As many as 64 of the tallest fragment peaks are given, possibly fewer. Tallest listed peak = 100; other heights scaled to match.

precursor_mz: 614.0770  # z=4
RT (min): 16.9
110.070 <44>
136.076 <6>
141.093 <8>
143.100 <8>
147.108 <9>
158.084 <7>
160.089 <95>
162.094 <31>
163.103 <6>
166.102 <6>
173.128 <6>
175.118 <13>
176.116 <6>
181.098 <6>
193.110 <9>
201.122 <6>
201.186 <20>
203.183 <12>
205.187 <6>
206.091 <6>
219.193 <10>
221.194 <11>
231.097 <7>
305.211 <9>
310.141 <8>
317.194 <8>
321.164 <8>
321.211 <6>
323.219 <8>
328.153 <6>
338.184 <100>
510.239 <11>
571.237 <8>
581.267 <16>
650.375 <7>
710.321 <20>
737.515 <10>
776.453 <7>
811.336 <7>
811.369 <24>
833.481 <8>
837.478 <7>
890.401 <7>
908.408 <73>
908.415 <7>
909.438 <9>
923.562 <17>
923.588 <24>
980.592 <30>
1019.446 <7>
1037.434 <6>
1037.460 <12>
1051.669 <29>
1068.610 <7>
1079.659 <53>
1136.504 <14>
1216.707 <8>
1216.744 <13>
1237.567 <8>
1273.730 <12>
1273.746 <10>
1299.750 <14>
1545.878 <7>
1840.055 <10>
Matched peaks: 338.184 (y2), 908.408 (y8), 1079.659 (b5), 110.070 (Imm-H), 980.592 (b4), 1051.669 (a5), 811.369 (y7), 923.588 (b3), 710.321 (y6), 581.267 (y5), 1299.750 (b7-18), 1136.504 (y10), 1216.744 (b6), 175.118 (y1), 1037.460 (y9), 510.239 (y4), 737.515 (b1), 305.211 (whole tag), 1237.567 (y11), 571.237 (PTEAGD internal), 310.141 (EPT-18 internal), 231.097 (TE internal), 650.375 (b7-18^2), 1019.446 (y9-18), 890.401 (y8-18), 1545.878 (b9), 201.122 (TV internal), 173.128 (TV-28 internal), 136.076 (Imm-Y), 328.153 (EPT internal)
Candidate: [iTRAQ8plex]-K[iTRAQ8plex]ADGVHTVEPTEAGDYR
Confidence: 0.99
Modifications: an iTRAQ 8-plex tag on the N-terminus and an iTRAQ 8-plex tag on K1; Elemental formula: C92[13C]14H169N29[15N]2O35; Calculated mass: 2452.2808 Da; Protein: Transmembrane emp24 domain-containing protein 1 (Tmed1, Q3V009); Protein positions: 88-104

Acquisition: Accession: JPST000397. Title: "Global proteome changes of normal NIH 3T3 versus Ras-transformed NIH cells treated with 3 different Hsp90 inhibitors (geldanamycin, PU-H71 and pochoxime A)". Material from Mus musculus was analysed. The sample: material: cultured fibroblast cells; time: 24 h treatment; medium: DMEM with 10% fetal bovine serum; mixed in run: normal NIH-3T3 and Ras-transformed NIH-3T3 cells treated with vehicle (DMSO), geldanamycin, PU-H71 or pochoxime A. The protease here was trypsin. Acquisition was done on TripleTOF 5600.